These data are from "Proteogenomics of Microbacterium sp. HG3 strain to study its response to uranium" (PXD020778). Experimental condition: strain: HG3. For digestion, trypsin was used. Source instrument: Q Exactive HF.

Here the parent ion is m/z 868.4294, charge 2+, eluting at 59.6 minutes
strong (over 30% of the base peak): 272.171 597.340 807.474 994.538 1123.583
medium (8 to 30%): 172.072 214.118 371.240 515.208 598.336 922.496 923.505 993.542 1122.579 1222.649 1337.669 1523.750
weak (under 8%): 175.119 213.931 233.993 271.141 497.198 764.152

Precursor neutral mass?
1734.844 Da, the result of (m/z minus 1.00728) times 2.

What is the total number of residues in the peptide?
16 residues in total.

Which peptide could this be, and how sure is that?
VNGEDVEADPLPEVPR
Estimated confidence: 99%

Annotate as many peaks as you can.
y1: 175.119
y2: 272.171
y3: 371.240
y5: 597.340
y7: 807.474
y8: 922.496
y9: 993.542
y10: 1122.579
b2: 214.118
b3: 271.141
b5: 515.208
b5-H2O: 497.198
int(NG): 172.072
y10 13C: 1123.583

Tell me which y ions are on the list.
y1, y2, y3, y5, y7, y8, y9 and y10.